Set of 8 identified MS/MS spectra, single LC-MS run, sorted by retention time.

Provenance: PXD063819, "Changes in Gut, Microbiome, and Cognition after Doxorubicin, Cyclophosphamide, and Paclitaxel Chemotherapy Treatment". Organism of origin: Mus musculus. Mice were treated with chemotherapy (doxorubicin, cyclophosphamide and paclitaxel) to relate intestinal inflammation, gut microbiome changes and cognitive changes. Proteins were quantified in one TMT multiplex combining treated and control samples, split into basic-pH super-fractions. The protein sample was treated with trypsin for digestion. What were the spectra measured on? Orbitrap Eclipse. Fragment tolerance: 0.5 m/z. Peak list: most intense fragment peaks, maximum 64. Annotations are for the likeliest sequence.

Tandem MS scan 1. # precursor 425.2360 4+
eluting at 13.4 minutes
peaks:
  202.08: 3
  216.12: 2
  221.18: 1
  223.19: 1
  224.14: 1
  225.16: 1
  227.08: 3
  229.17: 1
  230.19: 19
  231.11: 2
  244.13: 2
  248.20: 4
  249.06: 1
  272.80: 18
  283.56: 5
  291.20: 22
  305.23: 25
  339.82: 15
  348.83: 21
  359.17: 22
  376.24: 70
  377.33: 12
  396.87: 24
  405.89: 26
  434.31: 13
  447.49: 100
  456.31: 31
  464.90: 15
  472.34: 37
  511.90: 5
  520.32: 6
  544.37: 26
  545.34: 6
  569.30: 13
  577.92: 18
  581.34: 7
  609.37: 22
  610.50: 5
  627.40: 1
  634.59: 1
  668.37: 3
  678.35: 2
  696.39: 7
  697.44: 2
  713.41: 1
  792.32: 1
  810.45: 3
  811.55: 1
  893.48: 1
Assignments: 376.24 (y1 +K[+229.1629]), 544.37 (y3 +PA), 272.80 (y3^2), 359.17 (b1 +[+229.1629]-E), 472.34 (b2 +L), 609.37 (b3 +H), 305.23 (b3^2), 696.39 (b4 +S), 348.83 (b4^2), 810.45 (b5 +N), 405.89 (b5^2), 456.31 (b6^2 +T), 520.32 (b7^2 +Q), 577.92 (b8^2 +D), 396.87 (b5-H2O^2), 581.34 (a3), 668.37 (a4), 377.33 (y1 M+1), 610.50 (b3 M+1), 697.44 (b4 M+1), 811.55 (b5 M+1)
Top candidate: [+229.1629]-ELHSNTQDPAK[+229.1629] (99%)
Monoisotopic mass: 1696.9150 Da | Precursor mass error: -0.1 ppm | Intensity explained: 61% | Species: Mus musculus

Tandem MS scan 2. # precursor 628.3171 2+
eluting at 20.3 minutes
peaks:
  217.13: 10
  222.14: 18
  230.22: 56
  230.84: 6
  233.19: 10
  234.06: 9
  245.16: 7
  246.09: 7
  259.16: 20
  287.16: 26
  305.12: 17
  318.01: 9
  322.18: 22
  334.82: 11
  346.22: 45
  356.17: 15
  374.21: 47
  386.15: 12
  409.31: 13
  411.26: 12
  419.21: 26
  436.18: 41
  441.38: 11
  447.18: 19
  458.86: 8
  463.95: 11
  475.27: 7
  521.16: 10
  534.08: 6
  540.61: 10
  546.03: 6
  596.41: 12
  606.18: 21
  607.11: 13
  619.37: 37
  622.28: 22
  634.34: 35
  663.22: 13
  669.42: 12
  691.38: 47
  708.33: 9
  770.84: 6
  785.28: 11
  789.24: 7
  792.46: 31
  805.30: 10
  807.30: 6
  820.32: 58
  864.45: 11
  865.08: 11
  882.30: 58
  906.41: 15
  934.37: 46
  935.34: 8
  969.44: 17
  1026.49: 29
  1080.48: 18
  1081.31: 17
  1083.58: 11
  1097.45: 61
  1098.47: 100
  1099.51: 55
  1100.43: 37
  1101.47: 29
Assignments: 322.18 (y2 +FR), 436.18 (y3 +N), 622.28 (y5 +GE), 785.28 (y6 +Y), 882.30 (y7 +P), 969.44 (y8 +S), 287.16 (b1 +[+229.1629]-G), 374.21 (b2 +S), 634.34 (b4 +PY), 691.38 (b5 +G), 820.32 (b6 +E), 934.37 (b7 +N), 305.12 (y2-NH3), 419.21 (y3-NH3), 356.17 (b2-H2O), 259.16 (a1), 346.22 (a2), 906.41 (a7), 619.37 (precursor-H2O^2), 935.34 (b7 M+1)
Top candidate: [+229.1629]-GSPYGENFR (99%)
Monoisotopic mass: 1254.6196 Da | Precursor mass error: +0.0 ppm | Intensity explained: 44% | Species: Mus musculus

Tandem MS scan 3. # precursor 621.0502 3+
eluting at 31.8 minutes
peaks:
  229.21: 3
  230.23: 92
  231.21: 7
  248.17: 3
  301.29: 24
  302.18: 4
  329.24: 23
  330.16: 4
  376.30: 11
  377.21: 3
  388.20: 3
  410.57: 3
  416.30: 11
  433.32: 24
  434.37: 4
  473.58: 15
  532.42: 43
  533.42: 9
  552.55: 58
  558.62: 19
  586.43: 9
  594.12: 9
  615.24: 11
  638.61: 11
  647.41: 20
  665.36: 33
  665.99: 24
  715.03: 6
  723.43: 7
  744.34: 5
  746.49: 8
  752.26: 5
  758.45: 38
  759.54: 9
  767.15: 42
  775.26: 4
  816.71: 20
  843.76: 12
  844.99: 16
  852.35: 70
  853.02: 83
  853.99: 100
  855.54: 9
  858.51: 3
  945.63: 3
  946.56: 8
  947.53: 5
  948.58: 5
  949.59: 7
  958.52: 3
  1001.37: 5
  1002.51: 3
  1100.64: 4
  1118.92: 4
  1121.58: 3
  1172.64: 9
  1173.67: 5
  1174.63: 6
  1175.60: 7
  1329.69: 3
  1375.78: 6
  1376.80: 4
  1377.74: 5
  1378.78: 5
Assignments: 376.30 (y1 +K[+229.1629]), 433.32 (y2 +G), 532.42 (y3 +V), 647.41 (y4 +D), 746.49 (y5 +V), 552.55 (y6^2 +K[+229.1629]), 638.61 (y8^2 +GD), 723.43 (y10^2 +GL), 767.15 (y11^2 +S), 329.24 (b1 +[+229.1629]-V), 416.30 (b2 +S), 586.43 (b4 +GL), 758.45 (b6 +GD), 558.62 (b7^2 +K[+229.1629]), 1329.69 (b9 +VD), 665.36 (b9^2), 301.29 (a1), 388.20 (a2), 615.24 (precursor-H2O^3), 377.21 (y1 M+1), 434.37 (y2 M+1), 533.42 (y3 M+1), 759.54 (b6 M+1)
Top candidate: [+229.1629]-VSGLGDK[+229.1629]VDVGK[+229.1629] (99%)
Monoisotopic mass: 1860.1289 Da | Precursor mass error: -0.1 ppm | Intensity explained: 42% | Species: Mus musculus

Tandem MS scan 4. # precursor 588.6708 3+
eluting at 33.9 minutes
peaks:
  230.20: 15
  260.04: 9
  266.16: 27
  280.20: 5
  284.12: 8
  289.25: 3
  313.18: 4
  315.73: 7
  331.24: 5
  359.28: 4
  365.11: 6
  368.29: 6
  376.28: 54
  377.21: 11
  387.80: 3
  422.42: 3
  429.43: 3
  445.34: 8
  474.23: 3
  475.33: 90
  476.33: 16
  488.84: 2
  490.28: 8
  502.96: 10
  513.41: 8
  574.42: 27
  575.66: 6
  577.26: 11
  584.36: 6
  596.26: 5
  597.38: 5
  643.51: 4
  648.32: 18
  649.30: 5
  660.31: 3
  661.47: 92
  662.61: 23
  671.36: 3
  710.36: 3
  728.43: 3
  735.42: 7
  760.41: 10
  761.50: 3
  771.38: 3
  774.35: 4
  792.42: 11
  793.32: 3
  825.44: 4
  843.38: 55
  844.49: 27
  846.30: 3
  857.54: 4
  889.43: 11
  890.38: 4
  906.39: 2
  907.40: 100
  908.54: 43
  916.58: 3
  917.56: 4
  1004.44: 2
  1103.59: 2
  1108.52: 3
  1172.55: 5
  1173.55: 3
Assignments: 376.28 (y1 +K[+229.1629]), 475.33 (y2 +V), 574.42 (y3 +V), 661.47 (y4 +S), 331.24 (y4^2), 760.41 (y5 +V), 857.54 (y6 +P), 429.43 (y6^2), 490.28 (b2 +[+229.1629]-M[+15.9949]L), 577.26 (b3 +S), 648.32 (b4 +A), 735.42 (b5 +S), 792.42 (b6 +G), 907.40 (b7 +D), 1004.44 (b8 +P), 502.96 (b8^2), 1103.59 (b9 +V), 359.28 (y1-NH3), 643.51 (y4-H2O), 889.43 (b7-H2O), 1172.55 (b10-H2O), 476.33 (y2 M+1), 649.30 (b4 M+1), 662.61 (y4 M+1), 761.50 (y5 M+1), 793.32 (b6 M+1), 890.38 (b7-H2O M+1), 908.54 (b7 M+1), 1173.55 (b10-H2O M+1)
Top candidate: [+229.1629]-M[+15.9949]LSASGDPVSVVK[+229.1629] (99%)
Monoisotopic mass: 1762.9905 Da | Precursor mass error: +0.1 ppm | Intensity explained: 68% | Species: Mus musculus

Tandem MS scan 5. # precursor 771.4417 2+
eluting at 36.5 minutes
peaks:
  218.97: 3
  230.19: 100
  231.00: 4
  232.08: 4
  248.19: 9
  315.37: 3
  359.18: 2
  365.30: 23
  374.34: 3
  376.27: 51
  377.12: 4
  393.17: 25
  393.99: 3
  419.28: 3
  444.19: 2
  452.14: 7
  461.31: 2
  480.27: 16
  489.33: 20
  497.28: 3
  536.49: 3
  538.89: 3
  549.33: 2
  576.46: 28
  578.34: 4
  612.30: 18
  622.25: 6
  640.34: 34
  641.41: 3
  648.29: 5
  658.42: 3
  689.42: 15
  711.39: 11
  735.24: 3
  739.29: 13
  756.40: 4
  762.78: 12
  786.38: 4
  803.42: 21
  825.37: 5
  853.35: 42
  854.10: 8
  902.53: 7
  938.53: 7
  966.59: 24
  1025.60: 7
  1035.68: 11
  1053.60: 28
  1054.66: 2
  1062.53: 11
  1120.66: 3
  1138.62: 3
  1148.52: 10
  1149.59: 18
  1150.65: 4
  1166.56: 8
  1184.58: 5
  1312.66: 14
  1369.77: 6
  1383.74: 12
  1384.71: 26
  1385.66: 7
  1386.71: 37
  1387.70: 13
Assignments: 376.27 (y1 +K[+229.1629]), 489.33 (y2 +I), 576.46 (y3 +S), 689.42 (y4 +L), 803.42 (y5 +N), 902.53 (y6 +V), 1062.53 (y7 +C[+57.0215]), 1149.59 (y8 +S), 393.17 (b1 +[+229.1629]-Y), 480.27 (b2 +S), 640.34 (b3 +C[+57.0215]), 739.29 (b4 +V), 853.35 (b5 +N), 966.59 (b6 +L), 1053.60 (b7 +S), 1166.56 (b8 +I), 359.18 (y1-NH3), 786.38 (y5-NH3), 622.25 (b3-H2O), 1148.52 (b8-H2O), 365.30 (a1), 452.14 (a2), 612.30 (a3), 825.37 (a5), 938.53 (a6), 1138.62 (a8), 377.12 (y1 M+1), 393.99 (b1 M+1), 641.41 (b3 M+1), 1054.66 (b7 M+1), 1150.65 (y8 M+1)
Top candidate: [+229.1629]-YSC[+57.0215]VNLSIK[+229.1629] (99%)
Monoisotopic mass: 1540.8689 Da | Precursor mass error: -0.0 ppm | Intensity explained: 58% | Species: Mus musculus

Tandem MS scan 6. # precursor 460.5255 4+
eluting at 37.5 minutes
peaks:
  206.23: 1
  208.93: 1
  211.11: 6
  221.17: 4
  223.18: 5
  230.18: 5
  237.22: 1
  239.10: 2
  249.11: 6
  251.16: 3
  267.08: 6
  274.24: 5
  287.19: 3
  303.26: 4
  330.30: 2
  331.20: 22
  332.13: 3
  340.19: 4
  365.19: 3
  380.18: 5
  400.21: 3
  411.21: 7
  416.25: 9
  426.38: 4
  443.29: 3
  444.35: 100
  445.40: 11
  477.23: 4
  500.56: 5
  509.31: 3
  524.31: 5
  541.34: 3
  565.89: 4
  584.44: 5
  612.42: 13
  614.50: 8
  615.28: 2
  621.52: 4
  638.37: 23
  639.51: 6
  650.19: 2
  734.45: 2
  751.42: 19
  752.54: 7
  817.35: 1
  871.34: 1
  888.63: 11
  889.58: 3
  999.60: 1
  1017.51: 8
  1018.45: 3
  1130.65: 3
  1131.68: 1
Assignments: 274.24 (y2 +VR), 411.21 (y3 +H), 524.31 (y4 +L), 638.37 (y5 +N), 751.42 (y6 +I), 888.63 (y7 +H), 1017.51 (y8 +E), 509.31 (y8^2), 1130.65 (y9 +L), 565.89 (y9^2), 614.50 (y10^2 +P), 331.20 (b1 +[+229.1629]-T), 444.35 (b2 +L), 541.34 (b3 +P), 612.42 (b4 +A), 734.45 (y6-NH3), 303.26 (a1), 416.25 (a2), 445.40 (b2 M+1), 639.51 (y5 M+1), 752.54 (y6 M+1), 889.58 (y7 M+1), 1018.45 (y8 M+1), 1131.68 (y9 M+1)
Top candidate: [+229.1629]-TLPAPLEHINLHVR (99%)
Monoisotopic mass: 1838.0729 Da | Precursor mass error: -0.0 ppm | Intensity explained: 74% | Species: Mus musculus

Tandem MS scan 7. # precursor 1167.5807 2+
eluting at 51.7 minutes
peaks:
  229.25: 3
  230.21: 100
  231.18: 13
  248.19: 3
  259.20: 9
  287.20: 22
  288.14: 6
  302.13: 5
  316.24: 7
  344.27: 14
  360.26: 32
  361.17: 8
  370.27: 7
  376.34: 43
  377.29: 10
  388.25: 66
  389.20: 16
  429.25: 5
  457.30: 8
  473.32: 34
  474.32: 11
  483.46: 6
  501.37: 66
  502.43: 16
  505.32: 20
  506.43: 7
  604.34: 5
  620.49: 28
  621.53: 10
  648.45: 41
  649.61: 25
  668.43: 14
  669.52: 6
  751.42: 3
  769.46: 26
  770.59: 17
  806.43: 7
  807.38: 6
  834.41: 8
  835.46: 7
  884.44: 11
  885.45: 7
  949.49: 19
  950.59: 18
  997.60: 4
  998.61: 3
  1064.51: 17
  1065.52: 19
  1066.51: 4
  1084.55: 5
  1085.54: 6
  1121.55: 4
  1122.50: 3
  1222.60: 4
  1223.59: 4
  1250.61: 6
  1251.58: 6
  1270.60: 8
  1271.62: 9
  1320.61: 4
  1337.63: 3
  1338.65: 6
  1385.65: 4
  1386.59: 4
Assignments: 376.34 (y1 +K[+229.1629]), 505.32 (y2 +E), 668.43 (y3 +Y), 769.46 (y4 +T), 884.44 (y5 +D), 997.60 (y6 +I), 1084.55 (y7 +S), 1270.60 (y9 +GE), 1385.65 (y10 +D), 287.20 (b1 +[+229.1629]-G), 388.25 (b2 +T), 501.37 (b3 +L), 648.45 (b4 +F), 834.41 (b5 +W), 949.49 (b6 +D), 1064.51 (b7 +D), 1121.55 (b8 +G), 1250.61 (b9 +E), 1337.63 (b10 +S), 751.42 (y4-H2O), 370.27 (b2-H2O), 483.46 (b3-H2O), 1320.61 (b10-NH3), 259.20 (a1), 360.26 (a2), 473.32 (a3), 620.49 (a4), 806.43 (a5), 1222.60 (a9), 377.29 (y1 M+1), 389.20 (b2 M+1), 502.43 (b3 M+1), 506.43 (y2 M+1), 669.52 (y3 M+1), 885.45 (y5 M+1), 998.61 (y6 M+1), 1122.50 (b8 M+1)
Top candidate: [+229.1629]-GTLFWDDGESIDTYEK[+229.1629] (99%)
Monoisotopic mass: 2333.1469 Da | Precursor mass error: -0.0 ppm | Intensity explained: 64% | Species: Mus musculus

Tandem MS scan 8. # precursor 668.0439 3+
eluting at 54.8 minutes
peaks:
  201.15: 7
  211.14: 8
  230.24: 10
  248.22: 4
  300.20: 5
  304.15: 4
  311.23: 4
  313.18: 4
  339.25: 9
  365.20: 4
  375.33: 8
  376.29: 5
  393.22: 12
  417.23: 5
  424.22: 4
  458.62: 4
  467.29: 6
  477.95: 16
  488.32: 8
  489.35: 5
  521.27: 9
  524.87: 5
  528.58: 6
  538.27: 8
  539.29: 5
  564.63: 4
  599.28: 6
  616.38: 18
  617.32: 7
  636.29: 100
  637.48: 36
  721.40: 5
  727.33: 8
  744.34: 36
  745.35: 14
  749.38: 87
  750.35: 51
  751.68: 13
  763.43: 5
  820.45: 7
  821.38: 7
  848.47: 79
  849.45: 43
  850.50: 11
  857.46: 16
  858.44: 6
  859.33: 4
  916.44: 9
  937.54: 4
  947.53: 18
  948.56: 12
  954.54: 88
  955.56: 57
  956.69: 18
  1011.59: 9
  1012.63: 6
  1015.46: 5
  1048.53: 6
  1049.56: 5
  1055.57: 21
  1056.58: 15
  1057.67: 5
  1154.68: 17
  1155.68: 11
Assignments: 304.15 (y2 +ER), 417.23 (y3 +L), 488.32 (y4 +A), 616.38 (y5 +Q), 744.34 (y6 +Q), 857.46 (y7 +I), 954.54 (y8 +P), 477.95 (y8^2), 1055.57 (y9 +T), 1154.68 (y10 +V), 393.22 (b1 +[+229.1629]-Y), 521.27 (b2 +Q), 636.29 (b3 +D), 749.38 (b4 +L), 848.47 (b5 +V), 947.53 (b6 +V), 1048.53 (b7 +T), 524.87 (b7^2), 599.28 (y5-NH3), 727.33 (y6-NH3), 937.54 (y8-NH3), 365.20 (a1), 721.40 (a4), 820.45 (a5), 617.32 (y5 M+1), 637.48 (b3 M+1), 745.35 (y6 M+1), 750.35 (b4 M+1), 849.45 (b5 M+1), 858.44 (y7 M+1), 948.56 (b6 M+1), 955.56 (y8 M+1), 1049.56 (b7 M+1), 1056.58 (y9 M+1), 1155.68 (y10 M+1)
Top candidate: [+229.1629]-YQDLVVTPIQQALER (99%)
Monoisotopic mass: 2001.1098 Da | Precursor mass error: +0.0 ppm | Intensity explained: 81% | Species: Mus musculus